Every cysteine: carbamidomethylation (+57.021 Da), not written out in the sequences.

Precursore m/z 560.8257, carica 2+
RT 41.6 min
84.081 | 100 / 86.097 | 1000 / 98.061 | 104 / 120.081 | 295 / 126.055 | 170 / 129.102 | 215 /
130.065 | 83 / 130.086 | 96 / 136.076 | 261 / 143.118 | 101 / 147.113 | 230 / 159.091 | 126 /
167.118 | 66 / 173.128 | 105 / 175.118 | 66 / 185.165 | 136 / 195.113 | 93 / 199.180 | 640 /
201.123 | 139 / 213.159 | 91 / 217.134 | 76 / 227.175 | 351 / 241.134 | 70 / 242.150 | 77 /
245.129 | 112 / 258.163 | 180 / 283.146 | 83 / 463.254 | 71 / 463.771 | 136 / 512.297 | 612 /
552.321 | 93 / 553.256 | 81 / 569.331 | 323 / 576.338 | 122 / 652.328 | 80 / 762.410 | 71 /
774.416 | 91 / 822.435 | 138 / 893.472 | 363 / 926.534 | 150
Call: PPPFIPPVEK
Estimated confidence: uncertain
Competing matches: nothing close
Matched peaks: immonium L/I at 86.097; y9^2 at 512.297; y5 at 569.331; immonium F at 120.081; y1 at 147.113; y1-H2O at 129.102; y8 at 926.534; y8^2 at 463.771; internal-PF at 245.129; immonium K-NH3 at 84.081; y1-NH3 at 130.086; b2 at 195.113; b5 at 552.321; internal-PF-CO at 217.134; a2 at 167.118

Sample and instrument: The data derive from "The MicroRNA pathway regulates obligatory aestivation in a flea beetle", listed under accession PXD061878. Species of origin: Psylliodes chrysocephalus. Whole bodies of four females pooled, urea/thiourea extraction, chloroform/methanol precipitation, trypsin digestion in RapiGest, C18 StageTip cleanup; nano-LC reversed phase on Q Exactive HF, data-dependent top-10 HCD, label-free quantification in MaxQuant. Enzymatic digestion was performed using trypsin. Spectra were acquired by HCD fragmentation.